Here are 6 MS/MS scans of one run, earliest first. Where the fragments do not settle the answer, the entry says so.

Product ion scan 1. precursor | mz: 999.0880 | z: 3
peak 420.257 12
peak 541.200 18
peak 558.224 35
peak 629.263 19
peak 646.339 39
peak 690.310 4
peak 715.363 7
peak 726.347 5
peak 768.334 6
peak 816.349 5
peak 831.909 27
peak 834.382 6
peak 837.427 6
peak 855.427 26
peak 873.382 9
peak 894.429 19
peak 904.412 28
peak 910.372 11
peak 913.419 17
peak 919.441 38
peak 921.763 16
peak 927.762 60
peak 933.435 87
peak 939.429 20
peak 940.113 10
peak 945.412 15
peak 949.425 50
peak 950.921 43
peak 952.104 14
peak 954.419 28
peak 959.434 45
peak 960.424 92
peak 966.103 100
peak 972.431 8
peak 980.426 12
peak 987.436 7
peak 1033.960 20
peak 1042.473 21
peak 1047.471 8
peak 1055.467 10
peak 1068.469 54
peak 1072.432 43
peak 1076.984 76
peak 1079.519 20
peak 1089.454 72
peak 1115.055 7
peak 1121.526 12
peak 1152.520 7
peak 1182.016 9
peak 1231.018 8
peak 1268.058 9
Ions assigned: none
Match: no reliable match

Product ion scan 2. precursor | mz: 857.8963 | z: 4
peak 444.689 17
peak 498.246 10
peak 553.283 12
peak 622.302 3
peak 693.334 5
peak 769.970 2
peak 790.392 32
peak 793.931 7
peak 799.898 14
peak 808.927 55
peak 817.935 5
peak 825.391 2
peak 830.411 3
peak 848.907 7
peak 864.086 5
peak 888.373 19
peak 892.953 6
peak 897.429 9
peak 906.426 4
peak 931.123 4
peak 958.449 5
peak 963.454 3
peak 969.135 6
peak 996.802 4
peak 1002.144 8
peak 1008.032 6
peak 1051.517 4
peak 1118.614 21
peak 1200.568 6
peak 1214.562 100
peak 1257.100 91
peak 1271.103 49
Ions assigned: 553.283 (y5) | 888.373 (y8 +PAS(+79.97)) | 444.689 (y8^2) | 958.449 (b15^2) | 1214.562 (b21^2) | 1271.103 (b22^2 +I) | 622.302 (y6-H3PO4) | 790.392 (y8-H3PO4)
Match: RYYVNTTTNETTWERPSSSPGIPAS(+79.97)PGSHR
Est. probability: 60%
Other contenders: something unlisted [40%]

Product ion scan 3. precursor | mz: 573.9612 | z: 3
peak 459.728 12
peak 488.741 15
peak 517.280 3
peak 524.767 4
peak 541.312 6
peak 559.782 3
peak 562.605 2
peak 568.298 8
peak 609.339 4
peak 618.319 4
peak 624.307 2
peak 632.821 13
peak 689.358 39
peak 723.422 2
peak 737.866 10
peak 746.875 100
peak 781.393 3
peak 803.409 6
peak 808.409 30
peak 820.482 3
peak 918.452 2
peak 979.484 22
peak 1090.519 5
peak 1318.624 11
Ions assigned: none
Match: unidentified

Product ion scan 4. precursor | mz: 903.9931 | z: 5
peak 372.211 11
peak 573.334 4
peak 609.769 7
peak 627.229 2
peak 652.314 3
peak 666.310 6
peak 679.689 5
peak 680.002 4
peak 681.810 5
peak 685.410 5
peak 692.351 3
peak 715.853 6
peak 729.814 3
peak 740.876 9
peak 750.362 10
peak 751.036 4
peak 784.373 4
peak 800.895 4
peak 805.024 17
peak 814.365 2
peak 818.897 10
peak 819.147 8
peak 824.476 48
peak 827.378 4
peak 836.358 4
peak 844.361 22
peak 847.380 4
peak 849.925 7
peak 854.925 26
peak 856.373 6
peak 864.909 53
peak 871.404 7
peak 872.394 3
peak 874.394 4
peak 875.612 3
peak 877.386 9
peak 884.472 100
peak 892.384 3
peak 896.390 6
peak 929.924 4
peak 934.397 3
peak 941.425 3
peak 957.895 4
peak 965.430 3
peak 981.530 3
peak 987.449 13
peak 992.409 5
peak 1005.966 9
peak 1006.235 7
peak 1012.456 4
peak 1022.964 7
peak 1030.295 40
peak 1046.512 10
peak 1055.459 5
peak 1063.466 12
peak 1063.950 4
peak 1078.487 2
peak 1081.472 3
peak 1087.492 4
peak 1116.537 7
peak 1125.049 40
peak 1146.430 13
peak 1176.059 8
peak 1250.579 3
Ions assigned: none
Match: none found

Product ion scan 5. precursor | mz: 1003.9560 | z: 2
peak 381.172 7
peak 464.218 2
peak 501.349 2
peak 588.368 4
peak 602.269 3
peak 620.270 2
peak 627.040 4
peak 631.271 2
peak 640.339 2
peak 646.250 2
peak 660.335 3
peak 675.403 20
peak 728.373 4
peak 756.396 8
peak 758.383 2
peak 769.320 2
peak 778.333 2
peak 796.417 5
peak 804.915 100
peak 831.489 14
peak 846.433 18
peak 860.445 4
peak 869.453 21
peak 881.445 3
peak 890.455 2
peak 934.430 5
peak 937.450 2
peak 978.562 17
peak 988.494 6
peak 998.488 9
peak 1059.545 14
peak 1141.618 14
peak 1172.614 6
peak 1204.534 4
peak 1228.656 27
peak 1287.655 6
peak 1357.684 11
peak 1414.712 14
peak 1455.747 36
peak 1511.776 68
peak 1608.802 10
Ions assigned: none
Match: not identified

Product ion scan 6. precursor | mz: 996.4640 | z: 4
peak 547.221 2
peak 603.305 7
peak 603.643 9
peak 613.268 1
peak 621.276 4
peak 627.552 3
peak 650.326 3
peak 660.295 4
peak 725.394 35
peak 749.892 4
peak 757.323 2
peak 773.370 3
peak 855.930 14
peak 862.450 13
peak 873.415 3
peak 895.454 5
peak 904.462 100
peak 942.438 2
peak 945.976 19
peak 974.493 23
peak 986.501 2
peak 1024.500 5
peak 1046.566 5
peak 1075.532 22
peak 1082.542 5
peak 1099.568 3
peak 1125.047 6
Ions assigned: 725.394 (y7) | 862.450 (y8 +H) | 1046.566 (y10 +AL) | 749.892 (y14^2) | 855.930 (y16^2 +PD) | 904.462 (y17^2 +P) | 603.305 (y17^3) | 773.370 (b7) | 1099.568 (b10 +LNV) | 895.454 (y17-H2O^2) | 945.976 (y18-H3PO4^2) | 974.493 (y19-H3PO4^2) | 1075.532 (y21-H3PO4^2) | 1082.542 (b10-NH3) | 660.295 (internal-PNGDYL) | 603.643 (y17^3 M+1)
Match: LLPNGDYLNVS(+79.97)PSDAVTTGT(+79.97)PPDFFSAALHPGGEPLR
Est. probability: 55%
Other contenders: LLPNGDYLNVSPS(+79.97)DAVTTGT(+79.97)PPDFFSAALHPGGEPLR [15%]; something unlisted [30%]
Positional isomers that this scan does not fully resolve.

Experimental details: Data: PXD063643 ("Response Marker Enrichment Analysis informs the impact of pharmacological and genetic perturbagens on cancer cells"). Sample source (organism): Homo sapiens. Conditions of this sample: strain: P31/FUJ; material: acute myeloid leukaemia cell line cells; health: acute myeloid leukaemia; treatment: cytarabine; dose: 2 µM; time: 24 h; extract: phosphopeptide enrichment (TiO2). Enzyme: trypsin. Run on Q Exactive.